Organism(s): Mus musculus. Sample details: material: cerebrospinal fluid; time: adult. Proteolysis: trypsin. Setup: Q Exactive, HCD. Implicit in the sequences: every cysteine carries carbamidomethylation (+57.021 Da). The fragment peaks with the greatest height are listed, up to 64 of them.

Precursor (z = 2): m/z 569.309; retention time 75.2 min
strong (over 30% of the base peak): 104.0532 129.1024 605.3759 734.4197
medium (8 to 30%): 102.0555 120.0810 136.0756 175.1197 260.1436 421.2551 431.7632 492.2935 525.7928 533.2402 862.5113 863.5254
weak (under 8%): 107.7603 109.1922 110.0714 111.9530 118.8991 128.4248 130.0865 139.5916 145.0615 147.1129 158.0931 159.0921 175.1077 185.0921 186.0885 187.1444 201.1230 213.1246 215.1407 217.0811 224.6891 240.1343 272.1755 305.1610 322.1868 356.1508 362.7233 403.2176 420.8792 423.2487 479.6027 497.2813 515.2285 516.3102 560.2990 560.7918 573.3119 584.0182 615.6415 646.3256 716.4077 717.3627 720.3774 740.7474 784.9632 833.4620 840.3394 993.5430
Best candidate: SGMKELAVFR
Match confidence: very strong, 99%
Formula: C50H84N14O14S; Share of listed intensity explained: 61%; Species: Mus musculus; Precursor neutral mass: 1136.603 Da; Residues whose order the peaks leave open: none
Labelled peaks:
102.0555 → imm. E
104.0532 → imm. M
120.0810 → imm. F
145.0615 → b2
158.0931 → y1-NH3
175.1197 → y1
260.1436 → internal MK
305.1610 → y2-NH3
322.1868 → y2
421.2551 → y3
423.2487 → y7-NH3++
431.7632 → y7++
492.2935 → y4
497.2813 → y8++
515.2285 → b5-H2O
525.7928 → y9++
533.2402 → b5
560.2990 → p-H2O++
560.7918 → p-NH3++
605.3759 → y5
646.3256 → b6
716.4077 → y6-H2O
717.3627 → b7
734.4197 → y6
862.5113 → y7
993.5430 → y8